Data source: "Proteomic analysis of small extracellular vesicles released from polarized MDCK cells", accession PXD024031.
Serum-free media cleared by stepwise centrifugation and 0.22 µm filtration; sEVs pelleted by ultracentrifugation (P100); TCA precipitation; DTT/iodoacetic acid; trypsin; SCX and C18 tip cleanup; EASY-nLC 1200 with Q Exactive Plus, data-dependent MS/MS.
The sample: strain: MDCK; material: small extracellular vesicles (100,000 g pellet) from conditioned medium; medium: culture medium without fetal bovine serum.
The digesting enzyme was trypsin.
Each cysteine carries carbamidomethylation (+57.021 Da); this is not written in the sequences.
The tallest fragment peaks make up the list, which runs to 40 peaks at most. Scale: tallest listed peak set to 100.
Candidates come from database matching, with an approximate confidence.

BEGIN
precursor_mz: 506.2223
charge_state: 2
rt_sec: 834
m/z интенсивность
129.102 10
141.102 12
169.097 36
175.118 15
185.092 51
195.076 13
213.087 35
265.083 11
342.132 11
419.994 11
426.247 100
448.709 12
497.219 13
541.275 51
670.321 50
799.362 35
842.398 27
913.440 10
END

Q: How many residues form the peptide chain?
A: It has 9 residues.

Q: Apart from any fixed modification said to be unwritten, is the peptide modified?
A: Nope.

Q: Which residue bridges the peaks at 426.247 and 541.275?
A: The distance between the peaks is 115.028, which fits the residue mass of aspartate (D), 115.027.

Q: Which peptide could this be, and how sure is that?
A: {"DPEEDGPPR": 0.99}

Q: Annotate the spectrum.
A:
* 175.118 = y1
* 185.092 = a2
* 195.076 = b2-18
* 213.087 = b2
* 342.132 = b3
* 426.247 = y4
* 448.709 = y8(2+)
* 497.219 = parent-18(2+)
* 541.275 = y5
* 670.321 = y6
* 799.362 = y7

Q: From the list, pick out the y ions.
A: y1, y4, y5, y6, y7 and y8.

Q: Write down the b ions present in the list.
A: b2 and b3.

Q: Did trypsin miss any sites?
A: Zero.

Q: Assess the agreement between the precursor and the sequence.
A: The deviation from the calculated m/z of 506.2225 is -0.5 ppm.